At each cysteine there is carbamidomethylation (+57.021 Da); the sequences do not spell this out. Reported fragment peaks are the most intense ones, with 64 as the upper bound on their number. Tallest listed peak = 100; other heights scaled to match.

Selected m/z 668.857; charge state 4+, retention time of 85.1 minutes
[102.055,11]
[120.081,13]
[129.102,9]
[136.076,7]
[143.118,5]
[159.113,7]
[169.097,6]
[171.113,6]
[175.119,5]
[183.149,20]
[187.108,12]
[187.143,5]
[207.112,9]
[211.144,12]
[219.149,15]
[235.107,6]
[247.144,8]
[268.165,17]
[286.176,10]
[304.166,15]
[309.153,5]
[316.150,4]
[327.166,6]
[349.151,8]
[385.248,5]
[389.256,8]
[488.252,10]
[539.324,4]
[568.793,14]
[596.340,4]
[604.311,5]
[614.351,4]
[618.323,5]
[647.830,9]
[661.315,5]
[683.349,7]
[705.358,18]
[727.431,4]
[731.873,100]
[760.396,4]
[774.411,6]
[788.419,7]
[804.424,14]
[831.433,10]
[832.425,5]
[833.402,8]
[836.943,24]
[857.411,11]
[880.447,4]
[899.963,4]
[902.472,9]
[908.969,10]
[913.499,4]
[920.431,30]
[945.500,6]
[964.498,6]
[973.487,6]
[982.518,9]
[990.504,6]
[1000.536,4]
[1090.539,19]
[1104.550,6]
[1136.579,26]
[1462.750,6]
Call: VSVVATGLEGSPLPASAPHAAEQVQTR
How sure: confident, 99%
Modifications: none; Explained intensity: 61%; Bond coverage: 18 of 26; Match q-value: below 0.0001; Residues whose order the peaks leave open: V1-S2, A5-G7, P18-H19, E22-T26
Fragment assignments:
- 731.873: y14++
- 1136.579: y10
- 836.943: y16++
- 183.149: internal PL-CO
- 268.165: b3-H2O
- 568.793: y10++
- 187.108: b2
- 211.144: internal PL
- 102.055: immonium E
- 831.433: y7
- 286.176: b3
- 908.969: y18++
- 488.252: y14+++
- 902.472: y8
- 982.518: b11-H2O
- 647.830: y12++
- 683.349: y13++
- 788.419: y15++
- 159.113: a2
- 1462.750: y14
- 327.166: internal PASA
- 171.113: internal VA
- 169.097: b2-H2O
- 973.487: y19++
- 175.119: y1
- 143.118: internal VA-CO
- 385.248: b4
- 604.311: y11++
- 614.351: b7
- 1000.536: b11
- 760.396: y6
- 880.447: y17++
- 913.499: b10
- 539.324: b6-H2O
- 596.340: b7-H2O
- 727.431: b8
- 899.963: y18-H2O++
Probable second peptide in the scan: AYNWVFNKPEA (2+), giving b2 235.107, y3 316.150, b3 349.151, y6 705.358, y7 804.424, y8 990.504, y9 1104.550

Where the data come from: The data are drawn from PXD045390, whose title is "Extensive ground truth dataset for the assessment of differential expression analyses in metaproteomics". Digested with trypsin. Instrument used: Orbitrap Exploris 480. Fragmentation used: HCD.